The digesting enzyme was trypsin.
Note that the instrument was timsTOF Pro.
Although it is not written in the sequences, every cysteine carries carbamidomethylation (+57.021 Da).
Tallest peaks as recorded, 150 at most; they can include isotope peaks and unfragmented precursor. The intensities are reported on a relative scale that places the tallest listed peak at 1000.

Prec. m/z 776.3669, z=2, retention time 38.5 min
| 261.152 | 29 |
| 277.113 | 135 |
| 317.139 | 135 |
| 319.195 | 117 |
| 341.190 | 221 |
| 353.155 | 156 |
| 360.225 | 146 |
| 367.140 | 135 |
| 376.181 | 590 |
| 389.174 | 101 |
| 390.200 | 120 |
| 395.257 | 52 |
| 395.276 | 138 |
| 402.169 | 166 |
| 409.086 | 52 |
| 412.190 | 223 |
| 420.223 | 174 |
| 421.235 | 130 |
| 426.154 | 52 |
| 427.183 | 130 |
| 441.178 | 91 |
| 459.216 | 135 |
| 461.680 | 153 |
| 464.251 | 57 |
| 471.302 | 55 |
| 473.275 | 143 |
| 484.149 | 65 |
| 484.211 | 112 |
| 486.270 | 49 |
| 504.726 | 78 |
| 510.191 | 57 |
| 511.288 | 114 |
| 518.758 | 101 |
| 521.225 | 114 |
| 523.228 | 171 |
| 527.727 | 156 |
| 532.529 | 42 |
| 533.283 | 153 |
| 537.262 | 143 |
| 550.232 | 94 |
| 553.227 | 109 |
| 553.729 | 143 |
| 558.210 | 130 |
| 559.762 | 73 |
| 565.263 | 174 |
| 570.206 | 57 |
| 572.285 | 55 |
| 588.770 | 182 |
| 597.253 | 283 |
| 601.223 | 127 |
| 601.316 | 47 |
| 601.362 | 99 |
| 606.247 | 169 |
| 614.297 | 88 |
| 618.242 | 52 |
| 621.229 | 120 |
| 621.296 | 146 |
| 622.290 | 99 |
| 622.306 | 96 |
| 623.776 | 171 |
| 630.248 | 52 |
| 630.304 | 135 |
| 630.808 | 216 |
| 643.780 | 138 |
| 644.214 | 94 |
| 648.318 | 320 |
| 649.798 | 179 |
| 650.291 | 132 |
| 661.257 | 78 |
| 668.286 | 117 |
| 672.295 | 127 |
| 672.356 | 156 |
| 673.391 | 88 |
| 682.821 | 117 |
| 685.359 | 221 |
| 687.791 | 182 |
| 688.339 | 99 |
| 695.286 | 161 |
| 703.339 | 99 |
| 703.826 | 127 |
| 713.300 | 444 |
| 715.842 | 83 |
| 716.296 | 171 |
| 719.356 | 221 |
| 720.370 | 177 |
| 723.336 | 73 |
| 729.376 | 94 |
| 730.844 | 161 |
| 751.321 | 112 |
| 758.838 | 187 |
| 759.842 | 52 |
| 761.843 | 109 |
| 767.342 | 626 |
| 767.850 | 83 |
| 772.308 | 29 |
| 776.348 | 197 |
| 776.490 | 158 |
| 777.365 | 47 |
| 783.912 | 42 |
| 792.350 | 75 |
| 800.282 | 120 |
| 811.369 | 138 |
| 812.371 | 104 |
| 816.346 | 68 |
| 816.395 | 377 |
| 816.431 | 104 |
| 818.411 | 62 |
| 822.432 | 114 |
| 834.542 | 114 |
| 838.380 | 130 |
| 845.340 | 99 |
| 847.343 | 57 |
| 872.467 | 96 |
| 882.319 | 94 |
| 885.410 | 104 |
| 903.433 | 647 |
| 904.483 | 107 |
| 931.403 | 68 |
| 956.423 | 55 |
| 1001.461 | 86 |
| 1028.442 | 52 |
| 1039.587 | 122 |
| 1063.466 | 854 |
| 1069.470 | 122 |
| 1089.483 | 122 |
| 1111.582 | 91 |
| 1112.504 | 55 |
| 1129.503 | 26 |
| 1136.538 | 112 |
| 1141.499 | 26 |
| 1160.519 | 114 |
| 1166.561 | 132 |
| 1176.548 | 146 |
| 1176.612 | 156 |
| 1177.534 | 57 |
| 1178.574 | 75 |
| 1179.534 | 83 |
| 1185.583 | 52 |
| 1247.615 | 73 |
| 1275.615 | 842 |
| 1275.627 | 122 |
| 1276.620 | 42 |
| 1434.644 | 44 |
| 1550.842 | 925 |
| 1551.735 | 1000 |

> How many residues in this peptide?
It has 13 residues.

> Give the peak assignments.
m/z 464.251: y4
m/z 601.316: y5
m/z 729.376: y6
m/z 816.395: y7
m/z 903.433: y8
m/z 1063.466: y9
m/z 1176.548: y10
m/z 588.770: y10++
m/z 1275.615: y11
m/z 277.113: b2
m/z 376.181: b3
m/z 885.410: y8-H2O
m/z 523.228: y9-H2O++
m/z 1551.735: p
m/z 353.155: int. SQH
m/z 1276.620: y11 13C

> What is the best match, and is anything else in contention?
FEVLCSSQHMSVK (prob. 99%)

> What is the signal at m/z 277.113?
That's b2 at m/z 277.113, in other words the first 2 residues (FE), charge 1+.

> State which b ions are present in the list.
b2 and b3.

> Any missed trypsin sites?
Count: 0.